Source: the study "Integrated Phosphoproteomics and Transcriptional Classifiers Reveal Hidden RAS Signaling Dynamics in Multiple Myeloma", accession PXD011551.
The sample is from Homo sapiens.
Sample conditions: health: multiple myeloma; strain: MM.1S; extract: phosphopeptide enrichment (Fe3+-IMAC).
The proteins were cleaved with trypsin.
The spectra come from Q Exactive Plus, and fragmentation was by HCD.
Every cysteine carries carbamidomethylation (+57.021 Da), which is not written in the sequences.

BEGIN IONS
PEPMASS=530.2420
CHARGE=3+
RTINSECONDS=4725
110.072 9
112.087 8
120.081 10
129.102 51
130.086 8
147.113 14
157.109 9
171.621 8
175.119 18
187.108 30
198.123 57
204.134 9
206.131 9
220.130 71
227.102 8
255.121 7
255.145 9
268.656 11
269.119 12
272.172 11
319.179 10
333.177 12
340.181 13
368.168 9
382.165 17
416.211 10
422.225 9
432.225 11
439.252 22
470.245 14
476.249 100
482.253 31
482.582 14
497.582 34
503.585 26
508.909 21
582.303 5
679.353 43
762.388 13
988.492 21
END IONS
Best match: RRGS[+79.9663]PEM[+15.9949]PFYPR (firm)
Mods: phosphorylation on S4 and oxidation on M7
Mass error: +1.5 ppm
Cleavages seen: 7 of 11
Precursor neutral mass: 1587.704 Da
Peak assignments: 112.087 immonium R-17 | 120.081 immonium F | 157.109 b2^2+ | 175.119 y1 | 220.130 b4-98^2+ | 255.145 y2-17 | 268.656 b5-98^2+ | 269.119 b4^2+ | 272.172 y2 | 333.177 b6-98^2+ | 340.181 y5^2+ | 382.165 b6^2+ | 439.252 b4-98 | 497.582 precursor-98^3+ | 508.909 precursor-64^3+ | 582.303 y4 | 679.353 y5 | 762.388 y6-64 | 988.492 y8-64